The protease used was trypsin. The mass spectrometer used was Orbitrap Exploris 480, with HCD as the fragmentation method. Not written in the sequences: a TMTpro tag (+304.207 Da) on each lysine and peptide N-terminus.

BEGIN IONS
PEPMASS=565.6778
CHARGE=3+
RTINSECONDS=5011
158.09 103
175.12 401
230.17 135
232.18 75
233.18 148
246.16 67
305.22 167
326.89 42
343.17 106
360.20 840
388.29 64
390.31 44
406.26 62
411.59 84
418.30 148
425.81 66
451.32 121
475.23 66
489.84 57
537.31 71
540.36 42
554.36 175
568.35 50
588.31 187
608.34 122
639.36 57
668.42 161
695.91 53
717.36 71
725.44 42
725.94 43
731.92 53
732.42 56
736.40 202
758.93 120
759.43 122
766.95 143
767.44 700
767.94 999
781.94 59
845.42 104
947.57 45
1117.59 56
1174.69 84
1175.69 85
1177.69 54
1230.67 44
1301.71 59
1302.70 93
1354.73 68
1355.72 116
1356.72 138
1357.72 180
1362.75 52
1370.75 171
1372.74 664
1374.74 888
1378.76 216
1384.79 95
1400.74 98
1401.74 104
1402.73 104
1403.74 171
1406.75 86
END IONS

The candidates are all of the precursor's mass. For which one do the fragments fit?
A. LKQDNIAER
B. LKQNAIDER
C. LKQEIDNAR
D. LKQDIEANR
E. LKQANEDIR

Best fit: C
Looking at matched b and y ions, we get 7 for A, 7 for B, 14 for C, 9 for D and 7 for E.

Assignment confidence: 99%
Ion assignments:
  158.09 y1-17
  175.12 y1
  246.16 y2
  305.22 intact tag
  343.17 y3-17
  360.20 y3
  390.31 a1
  418.30 b1
  425.81 b2^2+
  475.23 y4
  489.84 b3^2+
  554.36 b4^2+
  588.31 y5
  639.36 y8^2+
  668.42 b6^2+
  717.36 y6
  725.44 b7^2+
  725.94 b7^2+ isotope
  845.42 y7